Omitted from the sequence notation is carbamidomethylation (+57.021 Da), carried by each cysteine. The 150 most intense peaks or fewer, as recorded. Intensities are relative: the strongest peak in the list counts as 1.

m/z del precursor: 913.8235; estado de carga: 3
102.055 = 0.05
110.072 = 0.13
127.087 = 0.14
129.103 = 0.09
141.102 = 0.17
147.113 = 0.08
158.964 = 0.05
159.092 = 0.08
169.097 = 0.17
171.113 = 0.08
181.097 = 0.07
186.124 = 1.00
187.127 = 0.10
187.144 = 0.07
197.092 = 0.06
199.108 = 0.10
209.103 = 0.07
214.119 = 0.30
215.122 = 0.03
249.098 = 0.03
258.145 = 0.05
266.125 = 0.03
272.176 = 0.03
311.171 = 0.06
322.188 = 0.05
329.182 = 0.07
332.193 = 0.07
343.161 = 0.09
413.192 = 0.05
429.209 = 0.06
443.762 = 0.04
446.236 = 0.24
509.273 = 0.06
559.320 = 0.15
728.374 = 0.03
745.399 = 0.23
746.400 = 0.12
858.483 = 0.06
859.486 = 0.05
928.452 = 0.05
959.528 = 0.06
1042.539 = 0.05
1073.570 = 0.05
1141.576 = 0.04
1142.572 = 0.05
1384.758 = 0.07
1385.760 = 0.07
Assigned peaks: y1 at 147.113, y3 at 332.193, y4 at 446.236, y5 at 559.320, y6 at 745.399, y7 at 858.483, y8 at 959.528, y9 at 1073.570, y12 at 1384.758, b2 at 214.119, b3 at 343.161, y1-H2O at 129.103, y2-NH3 at 258.145, y4-NH3 at 429.209, y6-NH3 at 728.374, b2-NH3 at 197.092, a2 at 186.124, TP-CO internal at 171.113, TP-H2O internal at 181.097, TP internal at 199.108, HA internal at 209.103, QH internal at 266.125, TLN-H2O internal at 311.171, HAI internal at 322.188, TLN internal at 329.182, FQH internal at 413.192, immonium E at 102.055, immonium H at 110.072, immonium W at 159.092, a2 isotope at 187.127, b2 isotope at 215.122, y6 isotope at 746.400, y7 isotope at 859.486, y12 isotope at 1385.760
Best hit: NVETTLFQHAITPTLNTLWINGQK
Probability: 0.99
Formula: C124H195N33O37
Precursor error: +3.5 ppm
Matched intensity: 80%
Cleavages seen: 11 of 23
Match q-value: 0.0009

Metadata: Digestion was done with trypsin. These spectra were measured on Q Exactive.